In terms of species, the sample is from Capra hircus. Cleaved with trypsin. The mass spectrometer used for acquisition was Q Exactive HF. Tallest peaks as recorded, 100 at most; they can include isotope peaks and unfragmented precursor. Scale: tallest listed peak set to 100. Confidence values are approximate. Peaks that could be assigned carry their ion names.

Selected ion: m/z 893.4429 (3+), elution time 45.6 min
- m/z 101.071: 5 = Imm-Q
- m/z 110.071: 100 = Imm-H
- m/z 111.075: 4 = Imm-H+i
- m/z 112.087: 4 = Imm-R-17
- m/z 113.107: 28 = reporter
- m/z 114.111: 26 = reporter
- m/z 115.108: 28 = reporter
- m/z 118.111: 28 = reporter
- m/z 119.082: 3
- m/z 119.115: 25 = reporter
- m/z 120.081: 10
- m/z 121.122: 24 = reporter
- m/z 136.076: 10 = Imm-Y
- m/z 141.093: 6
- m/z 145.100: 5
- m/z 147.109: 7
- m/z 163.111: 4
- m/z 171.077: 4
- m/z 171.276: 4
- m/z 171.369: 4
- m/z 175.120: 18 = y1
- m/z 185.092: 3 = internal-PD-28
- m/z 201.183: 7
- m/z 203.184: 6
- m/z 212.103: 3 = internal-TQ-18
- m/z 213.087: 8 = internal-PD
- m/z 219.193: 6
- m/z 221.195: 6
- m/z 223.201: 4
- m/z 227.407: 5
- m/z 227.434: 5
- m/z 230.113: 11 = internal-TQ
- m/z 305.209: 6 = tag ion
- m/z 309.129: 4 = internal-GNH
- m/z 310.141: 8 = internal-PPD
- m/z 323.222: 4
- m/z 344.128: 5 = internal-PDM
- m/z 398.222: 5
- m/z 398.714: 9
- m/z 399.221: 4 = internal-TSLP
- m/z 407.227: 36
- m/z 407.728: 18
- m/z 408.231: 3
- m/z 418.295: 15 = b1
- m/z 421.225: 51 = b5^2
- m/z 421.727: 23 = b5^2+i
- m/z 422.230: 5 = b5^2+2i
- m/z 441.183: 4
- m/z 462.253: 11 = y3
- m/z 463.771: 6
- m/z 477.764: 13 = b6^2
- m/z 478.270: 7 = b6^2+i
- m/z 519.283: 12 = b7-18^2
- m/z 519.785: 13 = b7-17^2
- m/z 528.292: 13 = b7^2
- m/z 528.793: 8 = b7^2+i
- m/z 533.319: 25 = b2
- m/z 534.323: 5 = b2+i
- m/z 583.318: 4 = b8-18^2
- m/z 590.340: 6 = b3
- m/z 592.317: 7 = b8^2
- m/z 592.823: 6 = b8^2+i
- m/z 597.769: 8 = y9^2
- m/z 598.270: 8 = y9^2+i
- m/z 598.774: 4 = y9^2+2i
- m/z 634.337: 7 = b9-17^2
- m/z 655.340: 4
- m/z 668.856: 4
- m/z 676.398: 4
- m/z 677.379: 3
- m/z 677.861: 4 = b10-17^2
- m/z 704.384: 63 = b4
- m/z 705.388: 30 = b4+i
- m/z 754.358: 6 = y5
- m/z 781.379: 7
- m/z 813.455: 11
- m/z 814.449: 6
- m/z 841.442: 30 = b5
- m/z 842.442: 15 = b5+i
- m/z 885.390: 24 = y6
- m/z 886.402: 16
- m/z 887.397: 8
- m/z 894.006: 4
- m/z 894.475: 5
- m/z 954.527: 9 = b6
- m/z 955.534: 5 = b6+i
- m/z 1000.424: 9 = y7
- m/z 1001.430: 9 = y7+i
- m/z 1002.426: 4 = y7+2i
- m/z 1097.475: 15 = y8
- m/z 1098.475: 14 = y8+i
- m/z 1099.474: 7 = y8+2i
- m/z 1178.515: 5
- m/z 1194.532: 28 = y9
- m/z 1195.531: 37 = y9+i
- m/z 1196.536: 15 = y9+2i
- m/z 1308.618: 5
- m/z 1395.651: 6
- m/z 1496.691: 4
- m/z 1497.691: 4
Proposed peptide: [+304.2054]-LDGNHITQTSLPPDMYEC[+71.0371]LR, 75%
Measured neutral mass: 2677.307 Da